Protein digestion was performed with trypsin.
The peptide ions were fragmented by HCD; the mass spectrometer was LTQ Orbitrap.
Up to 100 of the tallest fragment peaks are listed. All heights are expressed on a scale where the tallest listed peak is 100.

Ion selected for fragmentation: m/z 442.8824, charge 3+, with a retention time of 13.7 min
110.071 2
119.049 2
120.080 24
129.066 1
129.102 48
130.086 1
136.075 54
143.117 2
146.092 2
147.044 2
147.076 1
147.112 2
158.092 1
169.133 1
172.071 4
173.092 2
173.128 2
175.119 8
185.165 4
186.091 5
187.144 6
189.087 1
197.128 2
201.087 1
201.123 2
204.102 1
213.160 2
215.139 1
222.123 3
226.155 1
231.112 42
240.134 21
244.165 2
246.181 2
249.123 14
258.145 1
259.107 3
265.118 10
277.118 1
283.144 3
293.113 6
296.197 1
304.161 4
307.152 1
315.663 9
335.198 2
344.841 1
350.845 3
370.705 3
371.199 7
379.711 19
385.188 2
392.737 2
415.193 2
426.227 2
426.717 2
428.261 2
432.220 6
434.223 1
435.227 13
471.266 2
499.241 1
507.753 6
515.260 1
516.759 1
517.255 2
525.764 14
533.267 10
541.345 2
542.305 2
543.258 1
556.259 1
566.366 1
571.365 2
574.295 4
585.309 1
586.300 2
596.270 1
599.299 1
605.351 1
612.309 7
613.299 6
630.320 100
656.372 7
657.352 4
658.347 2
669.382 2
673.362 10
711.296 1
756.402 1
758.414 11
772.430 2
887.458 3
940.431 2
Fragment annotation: {"y1 +R": 175.119, "y2 +E": 304.161, "y3 +Q": 432.220, "y4 +T": 533.267, "y5 +P": 630.320, "y5 2+": 315.663, "y6 +K": 758.414, "y6 2+": 379.711, "y7 +E": 887.458, "y8 2+ +Y": 525.764, "y8 3+": 350.845, "y9 2+ +F": 599.299, "b2 +EF": 277.118, "y1-NH3": 158.092, "y3-NH3": 415.193, "y4-H2O": 515.260, "y5-H2O": 612.309, "y5-NH3": 613.299, "y5-NH3 2+": 307.152, "y6-H2O 2+": 370.705, "y6-NH3 2+": 371.199, "y7-H2O 2+": 435.227, "y8-H2O 2+": 516.759, "y8-NH3 2+": 517.255, "b2-H2O": 259.107, "a2": 249.123, "KP internal": 226.155, "EK-H2O internal": 240.134, "EK internal": 258.145, "YE-CO internal": 265.118, "YE internal": 293.113, "immonium F": 120.080, "immonium Y": 136.075}
Interpretation: EFYEKPTQER
Confidence in the match: 0.99
Modifications: none
Monoisotopic mass: 1325.6252 Da
Precursor error: +0.1 ppm
Neutral mass: 1325.625 Da